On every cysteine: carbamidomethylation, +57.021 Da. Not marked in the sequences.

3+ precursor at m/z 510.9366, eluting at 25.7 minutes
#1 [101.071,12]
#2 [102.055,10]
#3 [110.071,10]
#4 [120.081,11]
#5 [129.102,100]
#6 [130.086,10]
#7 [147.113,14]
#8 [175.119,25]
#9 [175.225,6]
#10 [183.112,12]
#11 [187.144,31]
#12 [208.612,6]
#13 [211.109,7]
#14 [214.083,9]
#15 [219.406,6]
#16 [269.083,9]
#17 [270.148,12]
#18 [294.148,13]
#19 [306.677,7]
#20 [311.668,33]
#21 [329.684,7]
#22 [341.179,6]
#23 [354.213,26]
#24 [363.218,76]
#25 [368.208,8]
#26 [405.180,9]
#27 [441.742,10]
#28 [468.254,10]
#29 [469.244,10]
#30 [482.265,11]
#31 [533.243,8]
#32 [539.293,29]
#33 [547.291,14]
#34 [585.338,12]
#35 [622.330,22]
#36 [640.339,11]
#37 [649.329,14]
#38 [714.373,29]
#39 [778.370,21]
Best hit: (+42.01)-RKPDTIEVQQM(+15.99)K
Match confidence: 0.80
Labelled peaks:
101.071 → Q immonium
102.055 → E immonium
129.102 → y1-H2O
130.086 → y1-NH3
147.113 → y1
270.148 → b4^2
294.148 → y2
311.668 → b5-H2O^2
341.179 → KPD internal
368.208 → b6-H2O^2
405.180 → y3-NH3
441.742 → b7^2
482.265 → b8-H2O^2
533.243 → y4-NH3
539.293 → b4
585.338 → y5-CH4SO
622.330 → b5-H2O
640.339 → b5
649.329 → y5
714.373 → y6-CH4SO
778.370 → y6

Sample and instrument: Sample: Homo sapiens. Recorded for this sample: run type: fraction series; material: kidney cortex biopsy, pooled; fraction: gel slice 10. The proteins underwent trypsin digestion. Run on Q Exactive HF.